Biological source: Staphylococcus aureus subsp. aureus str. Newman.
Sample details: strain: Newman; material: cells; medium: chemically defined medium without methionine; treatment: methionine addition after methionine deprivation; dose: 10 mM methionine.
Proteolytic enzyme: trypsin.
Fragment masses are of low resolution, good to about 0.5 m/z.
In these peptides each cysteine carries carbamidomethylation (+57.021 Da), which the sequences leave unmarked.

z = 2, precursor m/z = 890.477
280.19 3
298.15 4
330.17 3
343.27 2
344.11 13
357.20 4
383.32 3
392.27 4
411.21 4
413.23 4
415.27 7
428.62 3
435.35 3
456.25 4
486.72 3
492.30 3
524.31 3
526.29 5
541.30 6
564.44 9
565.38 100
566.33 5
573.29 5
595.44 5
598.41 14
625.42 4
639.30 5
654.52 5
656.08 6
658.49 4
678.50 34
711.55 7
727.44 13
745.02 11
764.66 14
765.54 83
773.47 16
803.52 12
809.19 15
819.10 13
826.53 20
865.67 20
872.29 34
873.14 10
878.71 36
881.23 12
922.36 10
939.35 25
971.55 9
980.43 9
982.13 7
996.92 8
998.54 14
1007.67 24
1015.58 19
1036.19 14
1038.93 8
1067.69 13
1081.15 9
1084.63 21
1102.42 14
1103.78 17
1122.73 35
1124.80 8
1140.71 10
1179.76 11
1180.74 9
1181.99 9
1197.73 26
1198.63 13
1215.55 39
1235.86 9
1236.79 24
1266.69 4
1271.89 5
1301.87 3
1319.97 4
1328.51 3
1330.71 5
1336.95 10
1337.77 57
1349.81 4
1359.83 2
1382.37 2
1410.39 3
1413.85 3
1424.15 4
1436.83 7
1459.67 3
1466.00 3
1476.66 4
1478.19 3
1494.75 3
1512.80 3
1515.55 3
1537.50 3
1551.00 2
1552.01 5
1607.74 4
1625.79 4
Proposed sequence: IDDVTNDEISLPSLLK(+8)
Certainty: 99%
PTMs: a heavy SILAC label on K16
Elemental formula: C71[13C]6H130N16[15N]2O29
Explained intensity: 47%
Bonds covered: 12 of 15
From protein: Alpha-keto-acid decarboxylase (ipdC, A0A0H3KDI8)
Protein positions: 309-324
Species: Staphylococcus aureus
Order taken from the database: I1-D2, P12-L14
Annotation:
565.38 → y5
678.50 → y6
765.54 → y7
878.71 → y8
1007.67 → y9
1122.73 → y10
1236.79 → y11
1337.77 → y12
1436.83 → y13
1552.01 → y14
344.11 → b3
658.49 → b6
773.47 → b7
1015.58 → b9
1102.42 → b10
1215.55 → b11
1512.80 → b14
1625.79 → b15
526.29 → b5-H2O
998.54 → b9-NH3
1494.75 → b14-H2O
415.27 → a4
566.33 → y5+i